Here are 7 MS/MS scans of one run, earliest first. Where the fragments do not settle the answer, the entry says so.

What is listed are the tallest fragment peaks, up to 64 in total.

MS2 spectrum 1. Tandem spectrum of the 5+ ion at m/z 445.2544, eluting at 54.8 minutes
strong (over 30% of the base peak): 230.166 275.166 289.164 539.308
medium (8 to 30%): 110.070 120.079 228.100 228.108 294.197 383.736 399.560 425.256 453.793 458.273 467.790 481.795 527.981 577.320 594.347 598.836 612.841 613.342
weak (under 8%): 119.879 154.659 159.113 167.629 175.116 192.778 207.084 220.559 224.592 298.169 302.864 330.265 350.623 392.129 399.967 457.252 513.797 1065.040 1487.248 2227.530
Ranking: not identified
Observed mass: 2221.236 Da

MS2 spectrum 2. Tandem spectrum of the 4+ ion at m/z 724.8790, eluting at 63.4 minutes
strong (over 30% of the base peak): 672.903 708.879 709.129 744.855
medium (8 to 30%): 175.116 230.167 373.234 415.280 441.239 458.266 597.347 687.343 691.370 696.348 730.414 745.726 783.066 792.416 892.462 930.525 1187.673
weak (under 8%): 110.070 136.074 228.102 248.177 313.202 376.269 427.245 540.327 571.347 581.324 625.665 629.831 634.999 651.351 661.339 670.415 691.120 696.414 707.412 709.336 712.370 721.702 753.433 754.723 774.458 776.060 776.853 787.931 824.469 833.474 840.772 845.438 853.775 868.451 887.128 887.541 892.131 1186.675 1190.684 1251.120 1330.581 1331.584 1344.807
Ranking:
#1 [TMT6plex]-M[Oxidation]NLGVGAYRDDN[Deamidated]GK[TMT6plex]PYVLPSVR (confident)
Modified residues: a TMT 6/10/11-plex tag on the N-terminus, oxidation on M1, deamidation on N12 and a TMT 6/10/11-plex tag on K14; Calculated monoisotopic mass: 2895.5319 Da; Explained intensity: 56%; Bonds covered: 12 of 21; Taxon: Mus musculus; Observed mass: 2895.487 Da; Residues whose order the peaks leave open: N2-G4, V5-R9, G13-K14, P19-V21
Annotated peaks: immonium Y = 136.074; y1 = 175.116; intact tag = 230.167; b2-CH4SO = 427.245; y4-NH3 = 441.239; y4 = 458.266; b3-CH4SO = 540.327; y5 = 571.347; b4-CH4SO = 597.347; b4 = 661.339; y6 = 670.415; y10(2+) = 672.903; b5-CH4SO = 696.414; precursor-CH4SO(4+) = 708.879; precursor-CH4SO(4+) iso1 = 709.129; y11(2+) = 730.414; b6-CH4SO = 753.433; b17(3+) = 776.060; b12(2+) = 776.853; y12(2+) = 787.931; b7-CH4SO = 824.469; y7 = 833.474; y21(3+) = 840.772; y13(2+) = 845.438; y8 = 930.525; y10 = 1344.807

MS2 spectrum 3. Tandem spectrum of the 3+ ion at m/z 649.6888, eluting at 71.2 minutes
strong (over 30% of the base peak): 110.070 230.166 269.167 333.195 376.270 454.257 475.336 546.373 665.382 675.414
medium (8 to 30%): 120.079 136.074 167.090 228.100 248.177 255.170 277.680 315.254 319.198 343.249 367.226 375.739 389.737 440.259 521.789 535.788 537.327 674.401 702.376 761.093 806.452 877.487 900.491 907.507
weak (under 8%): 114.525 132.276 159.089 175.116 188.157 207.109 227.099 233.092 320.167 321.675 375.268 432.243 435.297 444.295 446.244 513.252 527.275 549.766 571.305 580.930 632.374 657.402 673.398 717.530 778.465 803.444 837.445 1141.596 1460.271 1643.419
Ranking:
#1 [TMT6plex]-IH[Carbamidomethyl]QIEYAMEAVK[TMT6plex] (probable)
Modified residues: a TMT 6/10/11-plex tag on the N-terminus, carbamidomethylation on H2 and a TMT 6/10/11-plex tag on K12; Calculated monoisotopic mass: 1946.0701 Da; Explained intensity: 67%; Bonds covered: 11 of 11; Taxon: Mus musculus; Observed mass: 1946.045 Da; Residues whose order the peaks leave open: none
Annotated peaks: immonium H = 110.070; immonium Y = 136.074; intact tag = 230.166; b2(2+) = 269.167; a1 = 315.254; b3(2+) = 333.195; b1 = 343.249; y1 = 376.270; b4(2+) = 389.737; b5(2+) = 454.257; y2 = 475.336; b6-NH3(2+) = 527.275; b6(2+) = 535.788; b2 = 537.327; y3 = 546.373; b7(2+) = 571.305; y4-H2O = 657.402; b3 = 665.382; y4 = 675.414; b4 = 778.465; y5 = 806.452; y6 = 877.487; b5 = 907.507; b7 = 1141.596

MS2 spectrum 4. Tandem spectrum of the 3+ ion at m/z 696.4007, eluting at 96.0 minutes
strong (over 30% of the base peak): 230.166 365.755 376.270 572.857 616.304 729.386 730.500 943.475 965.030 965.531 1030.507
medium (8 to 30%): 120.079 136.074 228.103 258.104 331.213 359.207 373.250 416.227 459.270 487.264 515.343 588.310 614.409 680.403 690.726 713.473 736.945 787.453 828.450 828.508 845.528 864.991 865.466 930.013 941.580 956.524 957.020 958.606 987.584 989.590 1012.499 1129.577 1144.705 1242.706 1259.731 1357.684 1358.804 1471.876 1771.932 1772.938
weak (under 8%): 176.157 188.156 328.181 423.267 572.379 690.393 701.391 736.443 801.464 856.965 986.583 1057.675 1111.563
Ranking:
#1 [TMT6plex]-EGAELVDSVLDVVRK[TMT6plex] (confident)
Modified residues: a TMT 6/10/11-plex tag on the N-terminus and a TMT 6/10/11-plex tag on K15; Calculated monoisotopic mass: 2086.2040 Da; Explained intensity: 76%; Bonds covered: 12 of 14; Observed mass: 2086.180 Da; Specificity: one end was not made by the enzyme; Residues whose order the peaks leave open: V12-R14
Annotated peaks: intact tag = 230.166; internal-GAE = 258.104; internal-LVD = 328.181; a1 = 331.213; b1 = 359.207; y4(2+) = 365.755; y1 = 376.270; b2 = 416.227; y5(2+) = 423.267; a3 = 459.270; b3 = 487.264; y2-NH3 = 515.343; y8(2+) = 572.857; a4 = 588.310; y3-NH3 = 614.409; b4 = 616.304; precursor-H2O(3+) = 690.393; precursor-NH3(3+) = 690.726; a5 = 701.391; y4-NH3 = 713.473; b5 = 729.386; y4 = 730.500; y11(2+) = 736.443; y11(2+) iso1 = 736.945; b6 = 828.450; y5-NH3 = 828.508; y5 = 845.528; y14(2+) = 864.991; y6-NH3 = 941.580; b7 = 943.475; y6 = 958.606; b8-H2O = 1012.499; b8 = 1030.507; y7 = 1057.675; b9-H2O = 1111.563; b9 = 1129.577; y8 = 1144.705; y9-NH3 = 1242.706; y9 = 1259.731; b11 = 1357.684; y10 = 1358.804; y11 = 1471.876

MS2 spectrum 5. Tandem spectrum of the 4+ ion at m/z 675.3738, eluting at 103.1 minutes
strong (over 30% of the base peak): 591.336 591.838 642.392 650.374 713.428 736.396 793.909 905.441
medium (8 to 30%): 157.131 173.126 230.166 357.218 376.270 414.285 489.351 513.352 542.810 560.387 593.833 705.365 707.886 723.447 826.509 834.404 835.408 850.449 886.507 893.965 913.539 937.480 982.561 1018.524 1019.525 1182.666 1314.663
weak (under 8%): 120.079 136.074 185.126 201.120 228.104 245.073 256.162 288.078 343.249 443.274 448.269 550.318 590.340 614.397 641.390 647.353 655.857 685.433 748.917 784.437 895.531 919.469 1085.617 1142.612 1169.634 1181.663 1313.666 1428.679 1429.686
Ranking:
#1 [TMT6plex]-NVFDEAILAALEPPETQPK[TMT6plex]R at M+2 (probable)
Modified residues: a TMT 6/10/11-plex tag on the N-terminus and a TMT 6/10/11-plex tag on K19; Calculated monoisotopic mass: 2695.4951 Da; Explained intensity: 25%; Bonds covered: 9 of 19; Taxon: Mus musculus; Observed mass: 2697.466 Da (M+2 peak); Residues whose order the peaks leave open: N1-V2, L8-L11, P14-R20
Annotated peaks: immonium F = 120.079; intact tag = 230.166; b2 = 443.274; y7(2+) = 542.810; b3 = 590.340; y8(2+) = 591.336; y8(2+) iso1 = 591.838; y9(2+) = 655.857; b4 = 705.365; b5 = 834.404; b5 iso1 = 835.408; b6 = 905.441; b7 = 1018.524; b7 iso1 = 1019.525; y8 = 1181.663; y8 iso1 = 1182.666

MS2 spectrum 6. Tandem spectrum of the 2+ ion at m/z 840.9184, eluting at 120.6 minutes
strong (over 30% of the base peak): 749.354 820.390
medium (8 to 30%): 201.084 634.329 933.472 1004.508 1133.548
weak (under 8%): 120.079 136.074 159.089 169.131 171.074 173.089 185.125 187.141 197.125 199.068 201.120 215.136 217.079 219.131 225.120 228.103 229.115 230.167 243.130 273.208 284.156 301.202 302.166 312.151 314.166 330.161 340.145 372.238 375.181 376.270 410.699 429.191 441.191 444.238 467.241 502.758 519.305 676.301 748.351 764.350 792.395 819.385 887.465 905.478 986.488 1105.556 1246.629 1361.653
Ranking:
#1 [TMT6plex]-AAFDDAIAELDTLS (confident)
Modified residues: a TMT 6/10/11-plex tag on the N-terminus; Calculated monoisotopic mass: 1679.8457 Da; Explained intensity: 88%; Bonds covered: 12 of 13; Taxon: Mus musculus; Observed mass: 1679.822 Da; Specificity: one end was not made by the enzyme; Residues whose order the peaks leave open: L13-S14
Annotated peaks: immonium F = 120.079; internal-AE-CO = 173.089; internal-AI = 185.125; internal-TL-CO = 187.141; internal-TL-H2O = 197.125; internal-DT-H2O = 199.068; internal-AE = 201.084; y2-H2O = 201.120; internal-TL = 215.136; internal-DT = 217.079; y2 = 219.131; internal-EL-H2O = 225.120; internal-LD = 229.115; intact tag = 230.167; internal-EL = 243.130; a1 = 273.208; b1 = 301.202; y3-H2O = 302.166; internal-LDT-H2O = 312.151; internal-IAE = 314.166; internal-LDT = 330.161; b2 = 372.238; internal-AELD = 429.191; b3 = 519.305; b4 = 634.329; b5 = 749.354; a6 = 792.395; b6 = 820.390; a7 = 905.478; b7 = 933.472; b8 = 1004.508; a9 = 1105.556; b9 = 1133.548; b10 = 1246.629; b11 = 1361.653

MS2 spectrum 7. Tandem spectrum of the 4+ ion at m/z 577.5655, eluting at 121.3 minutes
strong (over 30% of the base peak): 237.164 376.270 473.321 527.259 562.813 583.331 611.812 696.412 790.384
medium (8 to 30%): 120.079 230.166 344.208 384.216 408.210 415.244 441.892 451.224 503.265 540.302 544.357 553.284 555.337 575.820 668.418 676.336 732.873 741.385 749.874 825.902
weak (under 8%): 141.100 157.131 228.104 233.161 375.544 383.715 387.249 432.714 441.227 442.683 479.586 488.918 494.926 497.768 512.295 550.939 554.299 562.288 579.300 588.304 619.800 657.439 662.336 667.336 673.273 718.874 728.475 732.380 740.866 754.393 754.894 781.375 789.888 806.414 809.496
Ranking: no peptide assigned
Observed mass: 2306.233 Da

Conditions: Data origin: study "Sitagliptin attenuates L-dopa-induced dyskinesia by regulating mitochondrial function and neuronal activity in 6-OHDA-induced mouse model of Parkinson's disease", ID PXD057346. Species: Mus musculus. The proteins had been digested by trypsin. The peptide ions were fragmented by HCD; the mass spectrometer was Orbitrap Exploris 240.